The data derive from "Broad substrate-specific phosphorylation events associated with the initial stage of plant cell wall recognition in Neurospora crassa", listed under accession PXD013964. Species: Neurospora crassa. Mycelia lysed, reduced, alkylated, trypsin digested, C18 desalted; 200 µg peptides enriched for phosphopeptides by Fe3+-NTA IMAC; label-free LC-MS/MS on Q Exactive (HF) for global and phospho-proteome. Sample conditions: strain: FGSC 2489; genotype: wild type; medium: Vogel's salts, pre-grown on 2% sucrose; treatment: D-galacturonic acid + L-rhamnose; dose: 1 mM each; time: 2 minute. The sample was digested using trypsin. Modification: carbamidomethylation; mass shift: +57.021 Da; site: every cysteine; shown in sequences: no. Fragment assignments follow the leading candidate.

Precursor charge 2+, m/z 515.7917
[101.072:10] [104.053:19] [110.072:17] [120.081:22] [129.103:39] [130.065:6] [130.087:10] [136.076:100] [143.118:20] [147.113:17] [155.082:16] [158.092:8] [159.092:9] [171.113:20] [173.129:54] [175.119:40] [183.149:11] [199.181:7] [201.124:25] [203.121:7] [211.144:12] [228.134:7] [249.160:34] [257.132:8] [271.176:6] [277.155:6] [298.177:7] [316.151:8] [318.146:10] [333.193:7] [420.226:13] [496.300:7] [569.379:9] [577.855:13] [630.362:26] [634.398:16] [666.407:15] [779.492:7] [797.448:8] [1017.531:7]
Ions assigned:
147.113,y1
333.193,y2
420.226,y3
630.362,y5
171.113,b2
129.103,y1-H2O
130.087,y1-NH3
143.118,a2
298.177,internal PLS
104.053,imm M
159.092,imm W
Peptide matches:
#1 VAMVPLSWK: confident
Molecular formula: C49H79N11O11S; Matched intensity: 27%; Bond coverage: 5 of 8; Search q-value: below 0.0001; Protein: GTP cyclohydrolase II (rib-4, Q1K5V5); Residues: 370-378; Taxon: Neurospora crassa; Precursor neutral mass: 1029.569 Da